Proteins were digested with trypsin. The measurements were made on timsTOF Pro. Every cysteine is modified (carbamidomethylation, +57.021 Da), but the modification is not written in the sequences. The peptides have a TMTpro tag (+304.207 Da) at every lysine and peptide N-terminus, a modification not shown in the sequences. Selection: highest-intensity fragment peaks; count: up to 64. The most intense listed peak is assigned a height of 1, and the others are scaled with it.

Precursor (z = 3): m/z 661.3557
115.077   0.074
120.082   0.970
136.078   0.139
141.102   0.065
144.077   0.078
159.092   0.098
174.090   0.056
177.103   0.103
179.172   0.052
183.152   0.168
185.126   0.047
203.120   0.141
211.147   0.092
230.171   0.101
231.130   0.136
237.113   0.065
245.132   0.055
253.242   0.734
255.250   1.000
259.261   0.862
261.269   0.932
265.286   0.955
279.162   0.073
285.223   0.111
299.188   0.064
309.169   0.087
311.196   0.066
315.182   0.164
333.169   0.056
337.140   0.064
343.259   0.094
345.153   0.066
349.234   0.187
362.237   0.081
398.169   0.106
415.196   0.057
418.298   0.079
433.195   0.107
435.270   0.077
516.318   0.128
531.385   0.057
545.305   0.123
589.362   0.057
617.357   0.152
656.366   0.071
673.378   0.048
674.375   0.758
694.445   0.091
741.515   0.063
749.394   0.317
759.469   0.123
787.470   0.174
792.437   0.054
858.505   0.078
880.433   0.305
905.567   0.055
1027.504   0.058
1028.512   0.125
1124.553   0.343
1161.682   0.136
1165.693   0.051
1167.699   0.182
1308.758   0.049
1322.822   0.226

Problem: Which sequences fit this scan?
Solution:
1) GPGTGIAPFMGFIQER (99%)

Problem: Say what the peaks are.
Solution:
120.08  immonium F
362.24  b1
415.20  y3-NH3
516.32  b3
545.31  y4
589.36  a4
617.36  b4
656.37  b5-H2O
674.38  b5
749.39  y6
759.47  a6
787.47  b6
858.51  b7
880.43  y7
1027.50  y8
1124.55  y9

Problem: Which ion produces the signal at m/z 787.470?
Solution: The ion observed at m/z 787.470 is b6. It represents the first 6 residues (GPGTGI), charge 1+.

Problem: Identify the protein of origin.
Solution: NADPH--hemoprotein reductase (H671_4g12242, A0A061I6Y1), residues 722 to 737; it is shared, with other genes numbering 1.